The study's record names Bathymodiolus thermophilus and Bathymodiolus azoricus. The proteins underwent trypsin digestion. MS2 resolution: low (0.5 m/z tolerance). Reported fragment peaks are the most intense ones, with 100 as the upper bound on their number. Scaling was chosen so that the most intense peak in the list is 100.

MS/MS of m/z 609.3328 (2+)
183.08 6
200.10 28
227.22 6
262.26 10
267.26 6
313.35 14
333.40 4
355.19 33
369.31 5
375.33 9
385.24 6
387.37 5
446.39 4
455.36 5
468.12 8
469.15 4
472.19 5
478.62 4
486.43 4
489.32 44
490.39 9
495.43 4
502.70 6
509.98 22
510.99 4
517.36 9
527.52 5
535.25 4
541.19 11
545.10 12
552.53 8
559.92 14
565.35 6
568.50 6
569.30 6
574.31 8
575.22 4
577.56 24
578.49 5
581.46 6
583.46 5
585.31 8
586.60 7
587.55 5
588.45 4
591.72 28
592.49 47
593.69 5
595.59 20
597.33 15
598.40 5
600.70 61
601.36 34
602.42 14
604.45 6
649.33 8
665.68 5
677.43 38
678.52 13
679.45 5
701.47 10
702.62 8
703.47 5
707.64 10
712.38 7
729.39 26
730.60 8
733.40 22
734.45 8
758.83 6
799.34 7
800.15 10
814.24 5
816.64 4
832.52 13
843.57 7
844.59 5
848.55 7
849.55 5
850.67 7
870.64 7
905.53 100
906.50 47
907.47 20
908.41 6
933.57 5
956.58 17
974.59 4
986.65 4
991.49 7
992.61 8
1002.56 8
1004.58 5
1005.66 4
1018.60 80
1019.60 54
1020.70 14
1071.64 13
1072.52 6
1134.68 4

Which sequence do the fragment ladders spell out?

The precursor, m/z 609.3328 with charge state 2+, has neutral mass 1216.651 Da.

y ladder, read from the C-terminal end, beginning with water plus a proton (19.018):
y2 262.26: +243.24 = a mass that would fit D + K/Q, or E + N, or G + W, or R + S
y3 375.33: +113.07 = L/I
y4 489.32: +113.99 = N
y5 602.42: +113.10 = L/I
y6 701.47: +99.05 = V
y7 848.55: +147.08 = a gap consistent with F, or M(+15.99)
y8 905.53: +56.98 = G
y9 1018.60: +113.07 = L/I
Last y -> MH+ (whole peptide): 199.06 = a mass that would fit A + K/Q

b ladder, starting at 1.007 for a proton, read from the N-terminus:
b2 200.10: +199.09 = a mass that would fit A + K/Q
b3 313.35: +113.25 = L/I
b5 517.36: +204.01 = a mass that would fit C + T, or F + G, or G + M(+15.99)
b7 729.39: +212.03 = a mass that would fit D + P, or L/I + V
b8 843.57: +114.18 = N
b9 956.58: +113.01 = L/I
b10 1071.64: +115.06 = D
Between the last b ion and the whole peptide (MH+ - H2O): 128.01 = K/Q

So far the sequence reads [199.09]LG[147.08]VLNLD(K/Q), with masses in place of the unread parts. L = Leu or Ile.

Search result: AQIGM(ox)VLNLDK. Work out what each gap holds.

AQ accounts for the 199.09 gap (calc. 199.096).
M(ox) accounts for the 147.08 gap (calc. 147.035).
Its calculated mass is 1216.649 Da, and the precursor gives 1216.651.

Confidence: 0.99
Annotation: y8 at 905.53, y9 at 1018.60, precursor-H2O++ at 600.70, y9 isotope at 1019.60, y8 isotope at 906.50, y4 at 489.32, b2 at 200.10, b7 at 729.39, y9++ at 509.98, b9 at 956.58, y5 at 602.42, b3 at 313.35, b10 at 1071.64, y2 at 262.26, y6 at 701.47, y4 isotope at 490.39, b5 at 517.36, y3 at 375.33, y5-NH3 at 585.31, b7-NH3 at 712.38, b8 at 843.57, y7 at 848.55, b10 isotope at 1072.52, b2-NH3 at 183.08